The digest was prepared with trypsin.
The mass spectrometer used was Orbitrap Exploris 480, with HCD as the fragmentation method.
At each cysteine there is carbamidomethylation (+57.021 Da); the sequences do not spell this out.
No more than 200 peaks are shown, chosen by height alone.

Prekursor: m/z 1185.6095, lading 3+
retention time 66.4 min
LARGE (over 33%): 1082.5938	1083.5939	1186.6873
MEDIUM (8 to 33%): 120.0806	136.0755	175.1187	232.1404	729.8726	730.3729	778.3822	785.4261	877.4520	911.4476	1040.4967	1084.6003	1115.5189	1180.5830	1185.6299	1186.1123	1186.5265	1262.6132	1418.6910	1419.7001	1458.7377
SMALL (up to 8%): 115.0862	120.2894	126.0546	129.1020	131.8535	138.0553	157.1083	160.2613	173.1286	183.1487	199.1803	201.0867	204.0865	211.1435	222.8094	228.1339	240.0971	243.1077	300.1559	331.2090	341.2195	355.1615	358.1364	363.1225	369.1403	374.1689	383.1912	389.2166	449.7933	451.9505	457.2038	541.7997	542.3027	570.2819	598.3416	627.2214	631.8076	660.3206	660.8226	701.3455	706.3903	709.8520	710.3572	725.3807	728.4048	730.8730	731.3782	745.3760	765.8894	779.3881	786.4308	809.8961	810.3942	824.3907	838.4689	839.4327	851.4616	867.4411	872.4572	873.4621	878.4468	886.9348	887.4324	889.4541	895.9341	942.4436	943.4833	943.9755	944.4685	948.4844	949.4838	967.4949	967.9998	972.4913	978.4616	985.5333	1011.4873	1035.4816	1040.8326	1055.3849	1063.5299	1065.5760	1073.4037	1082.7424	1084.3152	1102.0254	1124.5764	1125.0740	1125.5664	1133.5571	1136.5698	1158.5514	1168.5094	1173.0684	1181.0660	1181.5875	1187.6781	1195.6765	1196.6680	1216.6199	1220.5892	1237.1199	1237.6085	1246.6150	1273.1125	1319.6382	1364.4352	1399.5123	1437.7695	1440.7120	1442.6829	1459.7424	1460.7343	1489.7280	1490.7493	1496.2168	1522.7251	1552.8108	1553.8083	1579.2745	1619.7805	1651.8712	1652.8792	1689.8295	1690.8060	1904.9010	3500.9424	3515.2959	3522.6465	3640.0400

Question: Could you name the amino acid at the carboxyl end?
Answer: That is arginine (R).

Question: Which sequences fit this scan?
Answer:
1. HAGDLGNIVANAEGVAEATIVDNQIPLSGPNSVVGR | secure, 99%

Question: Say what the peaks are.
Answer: y1 (175.1187); y2 (232.1404); y3 (331.2090); y7 (728.4048); y8 (785.4261); y9 (872.4572); y10 (985.5333); y11 (1082.5938); y11 2+ (541.7997); y12 (1195.6765); y12 2+ (598.3416); y14 (1437.7695); y15 (1552.8108); y16 (1651.8712); b8 (778.3822); b9 (877.4520); b10 (948.4844); b12 (1133.5571); b13 (1262.6132); b13 2+ (631.8076); b14 (1319.6382); b14 2+ (660.3206); b15 (1418.6910); b15 2+ (709.8520); b16 (1489.7280); b16 2+ (745.3760); b17 2+ (809.8961); b18 (1689.8295); b19 2+ (895.9341); b24 2+ (1180.5830); b25 2+ (1237.1199); y1-H2O (157.1083); y11-NH3 (1065.5760); b15-NH3 2+ (701.3455); b19-H2O 2+ (886.9348); b19-NH3 2+ (887.4324); b20-H2O 2+ (943.4833); b20-NH3 2+ (943.9755); internal-IP-CO (183.1487); internal-AE (201.0867); internal-IP (211.1435); internal-NI (228.1339); internal-NQ (243.1077); internal-VAE (300.1559); internal-DNQ (358.1364); internal-VDNQ (457.2038); b14 2+ isotope (660.8226); b15 2+ isotope (710.3572); b8 isotope (779.3881); y8 isotope (786.4308); b17 2+ isotope (810.3942); y9 isotope (873.4621); b10 isotope (949.4838); y11 isotope (1083.5939); y11 2nd isotope (1084.6003); b15 isotope (1419.7001); y15 isotope (1553.8083); y16 isotope (1652.8792)

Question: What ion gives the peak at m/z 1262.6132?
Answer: That peak, m/z 1262.6132, is b13: the first 13 residues (HAGDLGNIVANAE), charge 1+.

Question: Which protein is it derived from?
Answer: superoxide dismutase (LOC100815376, I1LKZ2, Glycine max), residues 130 to 165 (shared; other genes: 1).

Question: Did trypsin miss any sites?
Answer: Count: 0.